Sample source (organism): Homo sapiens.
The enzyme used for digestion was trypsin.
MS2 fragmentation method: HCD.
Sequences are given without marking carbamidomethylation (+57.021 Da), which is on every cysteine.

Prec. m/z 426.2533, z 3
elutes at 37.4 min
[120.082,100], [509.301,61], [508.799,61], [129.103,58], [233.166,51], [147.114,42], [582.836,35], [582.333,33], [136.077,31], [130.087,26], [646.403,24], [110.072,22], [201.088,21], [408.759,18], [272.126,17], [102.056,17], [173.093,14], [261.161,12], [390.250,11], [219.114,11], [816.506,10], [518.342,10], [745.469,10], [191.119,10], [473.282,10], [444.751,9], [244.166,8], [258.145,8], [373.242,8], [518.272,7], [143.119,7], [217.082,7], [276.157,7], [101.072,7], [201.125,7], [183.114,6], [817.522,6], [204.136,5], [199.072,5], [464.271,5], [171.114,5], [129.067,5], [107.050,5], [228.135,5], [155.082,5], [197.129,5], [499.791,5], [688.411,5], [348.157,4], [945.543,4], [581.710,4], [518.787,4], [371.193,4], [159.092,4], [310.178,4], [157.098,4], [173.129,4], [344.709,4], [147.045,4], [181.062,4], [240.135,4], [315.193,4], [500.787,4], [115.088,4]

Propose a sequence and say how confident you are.
LFAEAVQKSRK - almost certain, 99%

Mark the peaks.
147.114 (y1), 390.250 (y3), 518.342 (y4), 646.403 (y5), 745.469 (y6), 373.242 (y6(2+)), 816.506 (y7), 408.759 (y7(2+)), 945.543 (y8), 473.282 (y8(2+)), 508.799 (y9(2+)), 582.333 (y10(2+)), 261.161 (b2), 129.103 (y1-H2O), 130.087 (y1-NH3), 315.193 (y5-NH3(2+)), 464.271 (y8-H2O(2+)), 499.791 (y9-H2O(2+)), 233.166 (a2), 143.119 (int. AV-CO), 171.114 (int. AV), 173.093 (int. AE-CO), 191.119 (int. FA-CO), 201.088 (int. AE), 219.114 (int. FA), 228.135 (int. VQ), 272.126 (int. AEA), 348.157 (int. FAE), 371.193 (int. AEAV), 101.072 (imm(Q)), 102.056 (imm(E)), 120.082 (imm(F)), 509.301 (y9(2+) isotope), 582.836 (y10(2+) isotope)

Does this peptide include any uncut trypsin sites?
After K8 and R10; 2 in total.